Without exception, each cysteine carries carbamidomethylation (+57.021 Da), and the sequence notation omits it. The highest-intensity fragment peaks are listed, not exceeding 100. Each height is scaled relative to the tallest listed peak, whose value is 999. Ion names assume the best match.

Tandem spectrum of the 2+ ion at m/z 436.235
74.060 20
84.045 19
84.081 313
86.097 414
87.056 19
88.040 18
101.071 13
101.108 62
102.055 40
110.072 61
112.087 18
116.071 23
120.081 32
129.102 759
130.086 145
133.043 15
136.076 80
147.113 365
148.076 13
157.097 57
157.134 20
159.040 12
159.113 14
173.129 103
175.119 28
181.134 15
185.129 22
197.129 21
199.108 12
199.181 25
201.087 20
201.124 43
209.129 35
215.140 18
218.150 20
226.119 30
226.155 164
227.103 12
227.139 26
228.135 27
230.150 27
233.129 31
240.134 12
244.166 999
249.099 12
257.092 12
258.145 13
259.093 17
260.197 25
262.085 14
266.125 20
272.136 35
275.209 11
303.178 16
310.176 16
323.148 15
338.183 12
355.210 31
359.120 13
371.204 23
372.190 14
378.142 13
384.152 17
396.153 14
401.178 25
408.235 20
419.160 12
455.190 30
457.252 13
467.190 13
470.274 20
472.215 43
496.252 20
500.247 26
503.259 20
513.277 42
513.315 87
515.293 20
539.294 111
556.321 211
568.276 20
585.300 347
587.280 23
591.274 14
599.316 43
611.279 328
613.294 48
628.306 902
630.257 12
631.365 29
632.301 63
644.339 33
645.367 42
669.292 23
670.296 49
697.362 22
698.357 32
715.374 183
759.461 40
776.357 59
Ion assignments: 147.113 is y1+ +K; 244.166 is y2+ +P; 371.204 is b3+ +[+42.0106]-ART; 500.247 is b4+ +E; 628.306 is b5+ +Q; 129.102 is y1-H2O+; 130.086 is y1-NH3+; 226.155 is y2-H2O+; 227.139 is y2-NH3+; 611.279 is b5-NH3+; 226.119 is int(QP); 74.060 is imm. T; 84.045 is imm. E-H2O; 84.081 is imm. K-NH3; 101.071 is imm. Q; 101.108 is imm. K; 102.055 is imm. E; 112.087 is imm. R-NH3
Candidates: {"[+42.0106]-ARTEQPK": 0.98}
Modifications: acetylation on the N-terminus
Formula: C36H62N12O13
Calculated mass: 870.4559 Da
Matched intensity: 56%
Bond coverage: 4 of 6
Precursor neutral mass: 870.455 Da

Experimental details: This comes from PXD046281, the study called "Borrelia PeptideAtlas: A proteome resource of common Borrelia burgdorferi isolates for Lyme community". The sample comes from Borreliella burgdorferi. Conditions of this sample: run type: fraction series; strain: B31-5A4; extract: total proteome, high pH reversed-phase fractionation; fraction: fraction 5.